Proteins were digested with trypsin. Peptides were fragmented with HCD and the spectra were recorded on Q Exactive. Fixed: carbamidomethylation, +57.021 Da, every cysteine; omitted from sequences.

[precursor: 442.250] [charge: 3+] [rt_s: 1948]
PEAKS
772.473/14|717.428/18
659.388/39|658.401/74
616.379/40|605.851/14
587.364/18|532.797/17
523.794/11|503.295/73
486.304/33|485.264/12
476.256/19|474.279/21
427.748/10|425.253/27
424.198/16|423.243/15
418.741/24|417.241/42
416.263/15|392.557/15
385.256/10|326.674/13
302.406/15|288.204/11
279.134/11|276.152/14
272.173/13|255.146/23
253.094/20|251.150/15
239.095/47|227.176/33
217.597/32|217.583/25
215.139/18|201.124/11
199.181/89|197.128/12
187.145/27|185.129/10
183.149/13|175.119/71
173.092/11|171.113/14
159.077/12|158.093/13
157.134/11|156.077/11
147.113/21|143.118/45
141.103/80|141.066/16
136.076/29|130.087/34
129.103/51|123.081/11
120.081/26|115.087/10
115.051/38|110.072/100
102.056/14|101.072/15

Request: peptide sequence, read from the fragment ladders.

The neutral mass of the precursor (m/z 442.250, 3+) is 1323.728 Da.

The y ions, taken from the C-terminus, build up from water plus a proton (19.018):
y1 175.119: +156.101 = R
y2 288.204: +113.085 = L/I
y3 416.263: +128.059 = Q
y4 503.295: +87.032 = S
y5 616.379: +113.084 = L/I
y6 717.428: +101.049 = T
MH+ exceeds the last y ion by 607.31, corresponding to an unassigned stretch

Partial sequence: <gap 607.31>TLSQLR. L = Leu or Ile.

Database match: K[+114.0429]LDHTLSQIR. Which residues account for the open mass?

The gap of 607.31 is K[+114.0429]LDH, calculated 607.308.
Its calculated mass is 1323.726 Da, and the precursor gives 1323.728.

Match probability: 0.99
Labelled peaks:
101.072,immonium Q
110.072,immonium H
158.093,y1-NH3
175.119,y1
288.204,y2
416.263,y3
418.741,y7-H2O^2
427.748,y7^2
476.256,y8-H2O^2
485.264,y8^2
503.295,y4
532.797,y9-H2O^2
616.379,y5
717.428,y6